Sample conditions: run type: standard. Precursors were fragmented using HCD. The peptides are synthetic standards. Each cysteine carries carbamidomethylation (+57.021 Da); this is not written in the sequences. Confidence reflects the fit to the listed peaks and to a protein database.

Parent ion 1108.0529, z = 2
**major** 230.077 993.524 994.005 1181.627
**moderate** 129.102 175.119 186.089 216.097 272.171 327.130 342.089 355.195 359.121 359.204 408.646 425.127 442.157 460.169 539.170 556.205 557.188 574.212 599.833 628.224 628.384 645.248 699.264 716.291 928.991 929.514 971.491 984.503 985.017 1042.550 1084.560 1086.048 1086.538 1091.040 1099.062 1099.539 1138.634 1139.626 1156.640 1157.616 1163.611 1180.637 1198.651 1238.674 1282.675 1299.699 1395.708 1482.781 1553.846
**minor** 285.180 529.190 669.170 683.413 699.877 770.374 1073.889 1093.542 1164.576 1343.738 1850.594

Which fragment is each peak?
175.119 [y1+ +R] | 272.171 [y2+ +P] | 359.204 [y3+ +S] | 628.384 [y5+ +LR] | 1198.651 [y11+] | 599.833 [y11++] | 1299.699 [y12+ +T] | 928.991 [y18++] | 993.524 [y19++ +E] | 230.077 [b2+ +ND] | 359.121 [b3+ +E] | 460.169 [b4+ +T] | 574.212 [b5+ +N] | 645.248 [b6+ +A] | 716.291 [b7+ +A] | 971.491 [y9-NH3+] | 1084.560 [y10-NH3+] | 1180.637 [y11-H2O+] | 1181.627 [y11-NH3+] | 1282.675 [y12-NH3+] | 1482.781 [y14-NH3+] | 1553.846 [y15-NH3+] | 984.503 [y19-H2O++] | 985.017 [y19-NH3++] | 342.089 [b3-NH3+] | 442.157 [b4-H2O+] | 556.205 [b5-H2O+] | 557.188 [b5-NH3+] | 628.224 [b6-NH3+] | 699.264 [b7-NH3+] | 1099.062 [precursor-H2O++] | 1099.539 [precursor-NH3++] | 186.089 [internal NA] | 216.097 [internal TN] | 355.195 [internal PLGS]

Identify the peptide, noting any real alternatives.
NDETNAASLTPLGSSELRSPR - very strong

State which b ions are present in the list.
b2, b3, b4, b5, b6 and b7.

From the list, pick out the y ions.
y1, y2, y3, y5, y11, y12, y18 and y19.

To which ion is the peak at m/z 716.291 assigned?
The ion observed at m/z 716.291 is b7+. It represents the first 7 residues (NDETNAA), charge 1+.